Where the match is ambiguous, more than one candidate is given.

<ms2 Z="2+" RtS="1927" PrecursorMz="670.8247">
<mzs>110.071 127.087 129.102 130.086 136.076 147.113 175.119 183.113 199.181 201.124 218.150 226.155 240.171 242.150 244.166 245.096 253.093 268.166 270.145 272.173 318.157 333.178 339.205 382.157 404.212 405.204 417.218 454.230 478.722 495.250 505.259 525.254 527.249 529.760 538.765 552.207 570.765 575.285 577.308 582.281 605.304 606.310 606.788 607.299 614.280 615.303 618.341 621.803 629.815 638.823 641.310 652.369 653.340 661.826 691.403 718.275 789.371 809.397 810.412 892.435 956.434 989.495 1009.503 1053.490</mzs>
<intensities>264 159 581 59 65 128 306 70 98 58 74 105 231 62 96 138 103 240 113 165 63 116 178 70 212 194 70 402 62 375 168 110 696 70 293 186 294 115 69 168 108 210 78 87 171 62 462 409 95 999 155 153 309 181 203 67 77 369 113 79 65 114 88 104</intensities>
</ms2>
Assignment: ISSPM[Oxidation]HPSAGGQR (confident, 99%)
Modified residues: oxidation on M5
Chemical formula: C54H89N19O19S
Calculated mass: 1339.6303 Da
Intensity explained: 44%
Bonds covered: 8 of 12
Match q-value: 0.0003
Taxon: Homo sapiens
Order not shown by the fragments: H6-P7, S8-A9, G10-Q12
Ions assigned: {"immonium H": 110.071, "y1": 175.119, "b2-H2O": 183.113, "b2": 201.124, "b3-H2O": 270.145, "internal PM[Oxidation]H": 382.157, "y8++": 405.204, "y4": 417.218, "y9++": 478.722, "y10-CH4SO++": 495.250, "y10++": 527.249, "y11-CH4SO++": 538.765, "y11++": 570.765, "y6": 575.285, "y12-CH4SO++": 582.281, "b6-CH4SO": 605.304, "y12++": 614.280, "prec-CH4SO++": 638.823, "y8": 809.397, "y9-CH4SO": 892.435, "y9": 956.434, "y10-CH4SO": 989.495, "y10": 1053.490}

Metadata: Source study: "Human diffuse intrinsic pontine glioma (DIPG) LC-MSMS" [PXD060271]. organism=Homo sapiens. Whole cell lysates pulled down with anti-Flag affinity gel; eluates run on SDS-PAGE, Coomassie-stained, all bands excised and in-gel digested; LC-MS/MS on Q Exactive HF; proteins searched against human UniProt at 1% FDR. Cleavage enzyme: trypsin. Acquisition details: instrument Q Exactive HF, fragmentation HCD.